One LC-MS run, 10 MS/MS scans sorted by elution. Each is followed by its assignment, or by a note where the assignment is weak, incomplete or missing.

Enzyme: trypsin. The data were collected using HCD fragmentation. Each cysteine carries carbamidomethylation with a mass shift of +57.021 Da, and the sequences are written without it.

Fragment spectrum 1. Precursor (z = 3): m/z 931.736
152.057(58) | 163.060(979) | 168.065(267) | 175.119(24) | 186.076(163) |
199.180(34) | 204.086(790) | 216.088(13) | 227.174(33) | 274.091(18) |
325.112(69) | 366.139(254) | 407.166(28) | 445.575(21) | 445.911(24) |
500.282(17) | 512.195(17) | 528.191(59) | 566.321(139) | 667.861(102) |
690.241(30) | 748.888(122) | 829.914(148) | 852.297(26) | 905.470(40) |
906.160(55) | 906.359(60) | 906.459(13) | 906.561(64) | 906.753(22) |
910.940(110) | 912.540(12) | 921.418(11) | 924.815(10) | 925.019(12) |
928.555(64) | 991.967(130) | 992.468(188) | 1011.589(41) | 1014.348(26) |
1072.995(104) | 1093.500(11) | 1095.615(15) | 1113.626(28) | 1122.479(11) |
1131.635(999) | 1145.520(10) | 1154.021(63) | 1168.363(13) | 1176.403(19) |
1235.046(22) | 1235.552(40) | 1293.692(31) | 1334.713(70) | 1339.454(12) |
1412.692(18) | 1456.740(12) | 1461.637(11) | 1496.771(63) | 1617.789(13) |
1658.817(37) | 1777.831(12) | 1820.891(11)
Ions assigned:
175.119,y1+
227.174,b2+
199.180,a2+
168.065,HexNAc-2H2O
186.076,HexNAc-H2O
204.086,HexNAc
366.139,HexHexNAc
445.575,Y2+++
528.191,Hex2HexNAc
566.321,Y1++
667.861,Y2++
748.888,Y3++
829.914,Y4++
910.940,Y5++
928.555,Y0+
1131.635,Y1+
1334.713,Y2+
1496.771,Y3+
1658.817,Y4+
1820.891,Y5+
445.911,Y2+++ isotope
Possible sequences:
1) IILNQTAR, glycosylated (about 1865 Da of glycan, composition uncertain) (90%)
Precursor neutral mass: 2792.186 Da

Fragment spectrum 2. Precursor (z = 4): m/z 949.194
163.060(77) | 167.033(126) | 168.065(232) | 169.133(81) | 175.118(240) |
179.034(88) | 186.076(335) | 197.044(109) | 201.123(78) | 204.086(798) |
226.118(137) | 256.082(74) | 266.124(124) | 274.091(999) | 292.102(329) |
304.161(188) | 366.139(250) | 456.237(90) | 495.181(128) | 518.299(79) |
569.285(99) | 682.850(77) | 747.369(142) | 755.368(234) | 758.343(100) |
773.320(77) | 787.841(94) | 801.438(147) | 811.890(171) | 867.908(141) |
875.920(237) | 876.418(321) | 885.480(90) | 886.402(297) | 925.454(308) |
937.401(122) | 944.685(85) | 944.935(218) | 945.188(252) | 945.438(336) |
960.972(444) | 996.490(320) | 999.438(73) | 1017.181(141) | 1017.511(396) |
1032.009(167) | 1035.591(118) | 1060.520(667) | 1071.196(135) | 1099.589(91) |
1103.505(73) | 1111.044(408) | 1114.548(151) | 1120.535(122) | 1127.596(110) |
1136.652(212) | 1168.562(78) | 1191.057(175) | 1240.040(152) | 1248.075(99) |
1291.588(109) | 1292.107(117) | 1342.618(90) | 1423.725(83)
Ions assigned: nothing assigned
Possible sequences: no peptide assigned
Precursor neutral mass: 3792.747 Da

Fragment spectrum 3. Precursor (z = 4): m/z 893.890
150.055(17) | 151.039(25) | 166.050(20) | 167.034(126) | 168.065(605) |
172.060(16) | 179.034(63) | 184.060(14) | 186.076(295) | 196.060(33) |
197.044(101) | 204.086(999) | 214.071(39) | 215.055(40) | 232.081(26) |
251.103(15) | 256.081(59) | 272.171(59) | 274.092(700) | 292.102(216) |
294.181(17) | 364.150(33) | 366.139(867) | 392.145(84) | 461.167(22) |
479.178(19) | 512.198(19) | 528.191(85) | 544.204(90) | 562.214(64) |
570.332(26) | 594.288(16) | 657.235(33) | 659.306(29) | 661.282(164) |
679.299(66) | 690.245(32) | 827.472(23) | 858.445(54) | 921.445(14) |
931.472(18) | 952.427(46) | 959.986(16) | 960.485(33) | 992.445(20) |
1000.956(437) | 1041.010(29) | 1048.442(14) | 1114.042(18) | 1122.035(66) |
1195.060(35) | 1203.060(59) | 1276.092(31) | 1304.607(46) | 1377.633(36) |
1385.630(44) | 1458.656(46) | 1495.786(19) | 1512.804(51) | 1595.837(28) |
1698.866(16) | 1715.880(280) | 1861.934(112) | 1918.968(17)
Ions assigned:
272.171,y2+
570.332,y5+
827.472,y8+
168.065,HexNAc-2H2O
186.076,HexNAc-H2O
204.086,HexNAc
274.092,NeuAc-H2O
292.102,NeuAc
366.139,HexHexNAc
512.198,HexHexNAcFuc
528.191,Hex2HexNAc
657.235,HexHexNAcNeuAc
858.445,Y1++
931.472,Y1+Fuc++
959.986,Y2++
1041.010,Y3++
1122.035,Y4++
1203.060,Y5++
1512.804,Y0+
1715.880,Y1+
1861.934,Y1+Fuc+
1918.968,Y2+
960.485,Y2++ isotope
Possible sequences:
1) ITDIEN(HexNAc4Hex5Fuc1NeuAc1)GSLANIPR (90%)
Modifications: an N-glycan of composition HexNAc4Hex5Fuc1NeuAc1 on N6; Calculated monoisotopic mass: 3571.5293 Da; Precursor neutral mass: 3571.531 Da; Residues whose order the peaks leave open: I1-N6, G7-L9, A10-I12, P13-R14

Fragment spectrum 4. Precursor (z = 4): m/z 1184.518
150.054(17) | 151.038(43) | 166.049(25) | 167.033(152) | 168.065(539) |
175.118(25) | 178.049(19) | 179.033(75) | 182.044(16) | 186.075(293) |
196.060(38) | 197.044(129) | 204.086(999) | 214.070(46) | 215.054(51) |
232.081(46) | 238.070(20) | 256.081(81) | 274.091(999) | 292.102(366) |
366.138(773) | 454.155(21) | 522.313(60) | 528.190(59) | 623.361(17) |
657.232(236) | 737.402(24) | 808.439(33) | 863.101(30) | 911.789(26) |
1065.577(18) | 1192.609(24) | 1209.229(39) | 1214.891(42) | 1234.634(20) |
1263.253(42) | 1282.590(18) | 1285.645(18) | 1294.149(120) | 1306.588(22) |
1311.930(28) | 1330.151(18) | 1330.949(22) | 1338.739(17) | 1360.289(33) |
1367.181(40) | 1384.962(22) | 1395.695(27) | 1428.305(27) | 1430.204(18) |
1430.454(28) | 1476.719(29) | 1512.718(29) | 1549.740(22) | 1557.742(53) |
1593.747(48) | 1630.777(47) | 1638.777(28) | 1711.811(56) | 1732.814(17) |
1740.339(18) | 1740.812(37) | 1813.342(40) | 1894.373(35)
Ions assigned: nothing assigned
Possible sequences: unidentified
Precursor neutral mass: 4734.043 Da

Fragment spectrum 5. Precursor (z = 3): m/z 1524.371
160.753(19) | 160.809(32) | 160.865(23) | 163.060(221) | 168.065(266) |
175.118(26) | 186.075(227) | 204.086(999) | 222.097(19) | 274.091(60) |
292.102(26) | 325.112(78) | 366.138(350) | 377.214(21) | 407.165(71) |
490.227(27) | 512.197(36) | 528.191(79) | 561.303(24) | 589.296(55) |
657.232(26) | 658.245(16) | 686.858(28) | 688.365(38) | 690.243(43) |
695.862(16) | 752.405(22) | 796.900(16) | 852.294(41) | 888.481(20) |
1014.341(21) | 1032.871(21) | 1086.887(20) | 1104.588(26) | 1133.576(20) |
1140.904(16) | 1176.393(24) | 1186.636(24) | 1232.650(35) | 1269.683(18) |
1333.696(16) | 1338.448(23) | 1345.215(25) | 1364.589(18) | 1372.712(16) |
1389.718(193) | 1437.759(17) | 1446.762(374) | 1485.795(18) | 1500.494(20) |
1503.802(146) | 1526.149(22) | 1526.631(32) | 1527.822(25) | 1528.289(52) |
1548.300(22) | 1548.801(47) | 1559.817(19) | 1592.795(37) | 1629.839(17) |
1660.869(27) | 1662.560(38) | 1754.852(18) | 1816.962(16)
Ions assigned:
175.118,y1+
377.214,y3+
1186.636,y11+
589.296,b6+
688.365,b7+
888.481,b9+
1133.576,b12+
1232.650,b13+
1333.696,b14+
1503.802,b16+
1372.712,b15-H2O+
1485.795,b16-H2O+
561.303,a6+
168.065,HexNAc-2H2O
186.075,HexNAc-H2O
204.086,HexNAc
274.091,NeuAc-H2O
292.102,NeuAc
366.138,HexHexNAc
512.197,HexHexNAcFuc
528.191,Hex2HexNAc
657.232,HexHexNAcNeuAc
1345.215,Y0++
1446.762,Y1++
1548.300,Y2++
490.227,internal PTSGF
1548.801,Y2++ isotope
Possible sequences:
1) VPTSGFVSLTSGVTGIPTSPVTNLTTR, glycosylated (about 1882 Da of glycan, composition uncertain) (90%)
Precursor neutral mass: 4570.091 Da

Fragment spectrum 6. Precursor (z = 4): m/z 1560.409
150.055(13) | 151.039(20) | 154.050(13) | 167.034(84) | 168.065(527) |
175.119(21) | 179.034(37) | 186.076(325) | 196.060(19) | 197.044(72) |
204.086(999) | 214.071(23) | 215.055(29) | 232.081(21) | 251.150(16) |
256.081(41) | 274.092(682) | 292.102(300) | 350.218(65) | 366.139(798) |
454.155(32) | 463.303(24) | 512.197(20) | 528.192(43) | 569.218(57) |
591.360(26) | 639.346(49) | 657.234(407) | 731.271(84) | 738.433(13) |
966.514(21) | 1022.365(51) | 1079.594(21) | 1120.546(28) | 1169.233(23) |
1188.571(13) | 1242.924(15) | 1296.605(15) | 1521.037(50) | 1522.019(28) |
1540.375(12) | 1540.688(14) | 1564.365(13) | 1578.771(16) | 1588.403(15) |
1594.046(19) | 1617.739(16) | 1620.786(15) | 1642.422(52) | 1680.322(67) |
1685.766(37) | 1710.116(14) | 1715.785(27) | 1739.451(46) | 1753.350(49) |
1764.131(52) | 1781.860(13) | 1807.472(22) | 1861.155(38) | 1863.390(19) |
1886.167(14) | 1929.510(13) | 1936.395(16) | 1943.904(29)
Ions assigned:
175.119,y1+
639.346,y5+
350.218,b3+
463.303,b4+
591.360,b5+
738.433,b6+
966.514,b8+
1079.594,b9+
168.065,HexNAc-2H2O
186.076,HexNAc-H2O
204.086,HexNAc
274.092,NeuAc-H2O
292.102,NeuAc
366.139,HexHexNAc
512.197,HexHexNAcFuc
528.192,Hex2HexNAc
657.234,HexHexNAcNeuAc
1120.546,Y1+++
1169.233,Y1+Fuc+++
1578.771,Y0++
1680.322,Y1++
1753.350,Y1+Fuc++
1781.860,Y2++
1943.904,Y4++
251.150,internal IH
Possible sequences:
1) VIHLQFNNIASITDDTFCKAN(HexNAc6Hex7Fuc1NeuAc2)DTSYIR as its M+1 isotope (90%)
Modifications: an N-glycan of composition HexNAc6Hex7Fuc1NeuAc2 on N21; Calculated monoisotopic mass: 6236.6293 Da; Precursor neutral mass: 6237.607 Da (M+1 peak); Residues whose order the peaks leave open: V1-H3, A10-D22, T23-I26

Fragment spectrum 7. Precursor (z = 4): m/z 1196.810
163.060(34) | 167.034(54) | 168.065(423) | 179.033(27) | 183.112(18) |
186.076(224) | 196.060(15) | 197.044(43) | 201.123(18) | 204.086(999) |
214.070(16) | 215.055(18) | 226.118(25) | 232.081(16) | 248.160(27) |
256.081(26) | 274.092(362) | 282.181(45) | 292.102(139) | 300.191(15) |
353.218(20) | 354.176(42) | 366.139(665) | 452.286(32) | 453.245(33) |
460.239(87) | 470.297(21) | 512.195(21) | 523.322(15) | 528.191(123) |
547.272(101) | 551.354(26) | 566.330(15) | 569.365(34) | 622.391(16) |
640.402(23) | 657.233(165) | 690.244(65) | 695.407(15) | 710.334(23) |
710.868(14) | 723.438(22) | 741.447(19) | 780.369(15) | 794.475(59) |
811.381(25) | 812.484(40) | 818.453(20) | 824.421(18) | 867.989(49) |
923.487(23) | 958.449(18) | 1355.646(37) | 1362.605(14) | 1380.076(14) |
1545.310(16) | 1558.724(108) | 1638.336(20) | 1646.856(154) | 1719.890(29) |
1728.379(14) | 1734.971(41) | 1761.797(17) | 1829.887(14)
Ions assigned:
248.160,y2+
460.239,y4+
547.272,y5+
710.334,y6+
811.381,y7+
958.449,y8+
1355.646,y12+
201.123,b2+
300.191,b3+
470.297,b5+
569.365,b6+
640.402,b7+
741.447,b8+
812.484,b9+
1734.971,b18+
183.112,b2-H2O+
282.181,b3-H2O+
452.286,b5-H2O+
551.354,b6-H2O+
622.391,b7-H2O+
723.438,b8-H2O+
794.475,b9-H2O+
168.065,HexNAc-2H2O
186.076,HexNAc-H2O
204.086,HexNAc
274.092,NeuAc-H2O
292.102,NeuAc
366.139,HexHexNAc
512.195,HexHexNAcFuc
528.191,Hex2HexNAc
657.233,HexHexNAcNeuAc
1545.310,Y0++
1646.856,Y1++
1719.890,Y1+Fuc++
226.118,internal PQ
353.218,internal GVPV
354.176,internal PQQ
453.245,internal PQQV
566.330,internal PQQVL
Possible sequences:
1) VTVLGVATAPQQVLSNGVPVSN(HexNAc3Hex4Fuc1NeuAc1)FTYSPDTK (90%)
Modifications: an N-glycan of composition HexNAc3Hex4Fuc1NeuAc1 on N22; Calculated monoisotopic mass: 4783.2108 Da; Precursor neutral mass: 4783.211 Da; Residues whose order the peaks leave open: V1-T2, L4-G5, P10-V18, P19-N22, P27-D28, T29-K30

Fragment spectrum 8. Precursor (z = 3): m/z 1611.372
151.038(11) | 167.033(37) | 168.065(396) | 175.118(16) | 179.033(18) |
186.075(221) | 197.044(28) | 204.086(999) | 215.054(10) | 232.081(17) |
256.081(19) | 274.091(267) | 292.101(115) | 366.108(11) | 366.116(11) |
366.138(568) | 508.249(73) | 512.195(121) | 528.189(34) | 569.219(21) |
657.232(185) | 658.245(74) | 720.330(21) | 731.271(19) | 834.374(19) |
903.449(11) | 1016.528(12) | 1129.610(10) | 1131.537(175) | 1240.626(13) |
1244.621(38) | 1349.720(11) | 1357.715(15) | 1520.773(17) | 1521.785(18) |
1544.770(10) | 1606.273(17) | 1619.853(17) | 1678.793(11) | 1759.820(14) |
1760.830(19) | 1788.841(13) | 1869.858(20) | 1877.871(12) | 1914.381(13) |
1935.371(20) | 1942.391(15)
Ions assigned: nothing assigned
Possible sequences: no peptide assigned
Precursor neutral mass: 4831.094 Da

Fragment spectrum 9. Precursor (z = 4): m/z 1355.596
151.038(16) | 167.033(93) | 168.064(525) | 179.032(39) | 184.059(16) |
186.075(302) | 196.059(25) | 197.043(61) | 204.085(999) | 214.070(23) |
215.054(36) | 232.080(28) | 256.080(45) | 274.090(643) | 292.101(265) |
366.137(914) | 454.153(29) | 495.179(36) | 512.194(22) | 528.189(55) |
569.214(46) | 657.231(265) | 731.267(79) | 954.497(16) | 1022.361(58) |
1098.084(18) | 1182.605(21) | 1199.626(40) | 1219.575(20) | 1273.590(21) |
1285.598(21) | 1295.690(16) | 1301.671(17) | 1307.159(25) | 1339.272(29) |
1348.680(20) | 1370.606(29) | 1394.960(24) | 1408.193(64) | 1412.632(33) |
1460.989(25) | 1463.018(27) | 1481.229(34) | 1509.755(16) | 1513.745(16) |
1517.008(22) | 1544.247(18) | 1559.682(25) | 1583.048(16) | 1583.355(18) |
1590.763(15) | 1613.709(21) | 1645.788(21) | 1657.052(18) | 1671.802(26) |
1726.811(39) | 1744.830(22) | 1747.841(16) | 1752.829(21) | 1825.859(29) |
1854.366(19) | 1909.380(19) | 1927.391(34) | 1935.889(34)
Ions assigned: nothing assigned
Possible sequences: unknown
Precursor neutral mass: 5418.355 Da

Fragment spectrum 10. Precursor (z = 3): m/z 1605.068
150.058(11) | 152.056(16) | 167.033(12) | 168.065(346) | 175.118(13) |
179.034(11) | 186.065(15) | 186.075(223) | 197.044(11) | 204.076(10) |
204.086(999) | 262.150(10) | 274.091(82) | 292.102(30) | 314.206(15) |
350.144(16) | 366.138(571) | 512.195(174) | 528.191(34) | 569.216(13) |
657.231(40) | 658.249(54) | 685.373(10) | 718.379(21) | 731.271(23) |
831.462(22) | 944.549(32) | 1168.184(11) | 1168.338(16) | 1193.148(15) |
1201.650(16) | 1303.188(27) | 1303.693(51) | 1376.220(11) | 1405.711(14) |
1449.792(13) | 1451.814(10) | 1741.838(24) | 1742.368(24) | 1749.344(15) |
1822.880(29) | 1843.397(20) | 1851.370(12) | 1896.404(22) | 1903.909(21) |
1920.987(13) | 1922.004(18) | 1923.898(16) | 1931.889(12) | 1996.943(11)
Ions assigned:
175.118,y1+
262.150,y2+
718.379,y6+
831.462,y7+
944.549,y8+
1449.792,y13+
314.206,b3+
685.373,b6+
168.065,HexNAc-2H2O
186.075,HexNAc-H2O
204.086,HexNAc
274.091,NeuAc-H2O
292.102,NeuAc
366.138,HexHexNAc
512.195,HexHexNAcFuc
528.191,Hex2HexNAc
657.231,HexHexNAcNeuAc
1201.650,Y0++
1303.188,Y1++
1376.220,Y1+Fuc++
1303.693,Y1++ isotope
Possible sequences:
1) LSLLEEPGNGTFTVILNQLTSR carrying about 2409 Da of N-glycan of unsettled composition, taking the precursor as the M+2 isotope peak (90%)
Precursor neutral mass: 4812.182 Da